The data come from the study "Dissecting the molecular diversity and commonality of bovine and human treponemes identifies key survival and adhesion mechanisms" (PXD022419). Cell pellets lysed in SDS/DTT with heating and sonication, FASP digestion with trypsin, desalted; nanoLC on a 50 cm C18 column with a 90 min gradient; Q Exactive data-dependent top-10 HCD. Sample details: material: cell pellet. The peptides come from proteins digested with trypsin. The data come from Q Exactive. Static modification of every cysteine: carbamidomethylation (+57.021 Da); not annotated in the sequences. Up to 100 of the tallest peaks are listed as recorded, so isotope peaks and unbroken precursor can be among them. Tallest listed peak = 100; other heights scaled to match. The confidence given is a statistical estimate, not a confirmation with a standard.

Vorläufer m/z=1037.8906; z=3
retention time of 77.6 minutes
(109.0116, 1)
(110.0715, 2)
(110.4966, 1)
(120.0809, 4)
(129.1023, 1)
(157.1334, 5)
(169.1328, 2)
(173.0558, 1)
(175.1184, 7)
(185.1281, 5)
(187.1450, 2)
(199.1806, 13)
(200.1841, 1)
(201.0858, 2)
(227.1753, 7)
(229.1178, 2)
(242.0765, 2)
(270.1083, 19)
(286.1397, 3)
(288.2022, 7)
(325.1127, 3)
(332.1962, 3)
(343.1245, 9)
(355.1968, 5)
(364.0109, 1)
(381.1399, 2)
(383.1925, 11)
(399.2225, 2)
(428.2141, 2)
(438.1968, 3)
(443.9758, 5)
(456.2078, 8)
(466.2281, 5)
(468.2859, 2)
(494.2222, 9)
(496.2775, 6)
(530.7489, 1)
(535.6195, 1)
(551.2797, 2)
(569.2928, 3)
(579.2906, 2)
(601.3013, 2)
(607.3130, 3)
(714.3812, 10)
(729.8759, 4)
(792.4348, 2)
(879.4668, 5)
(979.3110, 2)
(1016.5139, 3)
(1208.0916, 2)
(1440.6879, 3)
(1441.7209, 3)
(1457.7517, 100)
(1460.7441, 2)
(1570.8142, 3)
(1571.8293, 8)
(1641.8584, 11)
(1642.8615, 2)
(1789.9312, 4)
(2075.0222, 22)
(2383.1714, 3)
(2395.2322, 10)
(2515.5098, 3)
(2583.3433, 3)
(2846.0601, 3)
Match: IIDGSTIQPGDILFALPSSGLHSNGFSLVR (good, 90%)
Modified residues: none | Theoretical neutral mass: 3110.6400 Da | Cleavages seen: 9 of 29 | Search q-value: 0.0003 | Precursor neutral mass: 3110.650 Da
Fragment annotation: y14 (1457.7517), int PGD (270.1083), a2 (199.1806), int PGDI (383.1925), y16 (1641.8584), y23-NH3 (2395.2322), b2 (227.1753), y1 (175.1184), int PGDIL (496.2775), y8 (879.4668), int AL (185.1281), int AL-CO (157.1334), imm(F) (120.0809), b6-H2O (569.2928), y15 (1570.8142), int IDG (286.1397), int LFA (332.1962), y9 (1016.5139), b29-NH3++ (1460.7441), imm(H) (110.0715), y16 13C (1642.8615), y7 (792.4348), b4 (399.2225), int ID (229.1178), int PSSGLH (579.2906), int DG (173.0558), a2 13C (200.1841)